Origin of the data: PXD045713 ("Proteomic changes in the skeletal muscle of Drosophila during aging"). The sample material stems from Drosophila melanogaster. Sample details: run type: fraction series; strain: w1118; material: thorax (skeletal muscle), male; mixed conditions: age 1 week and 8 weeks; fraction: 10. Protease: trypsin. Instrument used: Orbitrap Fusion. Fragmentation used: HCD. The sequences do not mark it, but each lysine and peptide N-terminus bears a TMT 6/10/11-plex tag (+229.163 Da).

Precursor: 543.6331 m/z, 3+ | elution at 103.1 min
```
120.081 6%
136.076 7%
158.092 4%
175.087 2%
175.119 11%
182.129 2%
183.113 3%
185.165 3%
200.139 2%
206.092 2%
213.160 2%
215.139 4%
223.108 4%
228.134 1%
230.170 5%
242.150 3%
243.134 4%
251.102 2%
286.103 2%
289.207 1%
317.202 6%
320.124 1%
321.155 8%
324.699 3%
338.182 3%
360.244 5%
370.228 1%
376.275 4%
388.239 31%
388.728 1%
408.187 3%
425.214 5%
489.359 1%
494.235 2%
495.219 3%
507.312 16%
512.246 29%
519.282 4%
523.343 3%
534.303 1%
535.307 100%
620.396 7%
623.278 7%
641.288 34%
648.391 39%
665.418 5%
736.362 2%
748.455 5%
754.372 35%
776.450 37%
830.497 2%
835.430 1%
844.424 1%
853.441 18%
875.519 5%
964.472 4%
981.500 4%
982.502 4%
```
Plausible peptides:
1. SAFIQVLESSYR - almost certain, 99%
Mods: only the fixed ones
Chemical formula: C71[13C]4H118N17[15N]O22
Share of listed intensity explained: 93%
Bond coverage: 11 of 11
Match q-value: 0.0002
Peak labels:
```
120.081 6% [imm. F]
136.076 7% [imm. Y]
158.092 4% [y1-NH3]
175.087 2% [unassigned]
175.119 11% [y1]
182.129 2% [unassigned]
183.113 3% [unassigned]
185.165 3% [int(VL-CO)]
200.139 2% [int(QV-CO)]
206.092 2% [unassigned]
213.160 2% [int(VL)]
215.139 4% [int(LE-CO)]
223.108 4% [int(SY-CO)]
228.134 1% [int(QV)]
230.170 5% [whole tag]
242.150 3% [int(IQ)]
243.134 4% [int(LE)]
251.102 2% [int(SY)]
286.103 2% [unassigned]
289.207 1% [a1]
317.202 6% [b1]
320.124 1% [unassigned]
321.155 8% [y2-NH3]
324.699 3% [unassigned]
338.182 3% [y2]
360.244 5% [a2]
370.228 1% [b2-H2O]
376.275 4% [unassigned]
388.239 31% [b2]
388.728 1% [unassigned]
408.187 3% [y3-NH3]
425.214 5% [y3]
489.359 1% [unassigned]
494.235 2% [y4-H2O]
495.219 3% [y4-NH3]
507.312 16% [a3]
512.246 29% [y4]
519.282 4% [unassigned]
523.343 3% [unassigned]
534.303 1% [unassigned]
535.307 100% [b3]
620.396 7% [a4]
623.278 7% [y5-H2O]
641.288 34% [y5]
648.391 39% [b4]
665.418 5% [unassigned]
736.362 2% [y6-H2O]
748.455 5% [a5]
754.372 35% [y6]
776.450 37% [b5]
830.497 2% [unassigned]
835.430 1% [y7-H2O]
844.424 1% [unassigned]
853.441 18% [y7]
875.519 5% [b6]
964.472 4% [y8-NH3]
981.500 4% [y8]
982.502 4% [y8 M+1]
```